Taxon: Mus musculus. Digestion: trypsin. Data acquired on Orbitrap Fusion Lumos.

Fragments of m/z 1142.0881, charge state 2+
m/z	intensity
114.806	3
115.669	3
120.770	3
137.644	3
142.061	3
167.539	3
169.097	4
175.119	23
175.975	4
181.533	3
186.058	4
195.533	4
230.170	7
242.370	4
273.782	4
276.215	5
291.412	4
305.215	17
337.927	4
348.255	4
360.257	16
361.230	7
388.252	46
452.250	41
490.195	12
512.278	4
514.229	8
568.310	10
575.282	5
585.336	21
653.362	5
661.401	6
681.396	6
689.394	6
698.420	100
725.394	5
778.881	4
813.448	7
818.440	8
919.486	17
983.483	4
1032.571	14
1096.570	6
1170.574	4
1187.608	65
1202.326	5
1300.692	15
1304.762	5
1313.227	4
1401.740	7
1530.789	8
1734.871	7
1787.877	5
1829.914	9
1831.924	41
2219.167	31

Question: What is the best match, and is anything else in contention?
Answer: [TMTpro]-M[Oxidation]PGFETIPYNDLPALER
Posterior probability: 99%
Close rivals: none

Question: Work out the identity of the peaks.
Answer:
- 175.119: y1 +R
- 585.336: y5
- 698.420: y6 +L
- 813.448: y7 +D
- 1187.608: y10 +PYN
- 1300.692: y11 +I
- 1401.740: y12 +T
- 1530.789: y13 +E
- 1734.871: y15 +GF
- 1831.924: y16 +P
- 452.250: b1 +[TMTpro]-M[Oxidation]
- 983.483: b6
- 1096.570: b7 +I
- 568.310: y5-NH3
- 681.396: y6-NH3
- 1170.574: y10-NH3
- 689.394: b4-CH4SO
- 818.440: b5-CH4SO
- 919.486: b6-CH4SO
- 1032.571: b7-CH4SO
- 169.097: int(PA)
- 490.195: int(PYND)
- 305.215: cleaved tag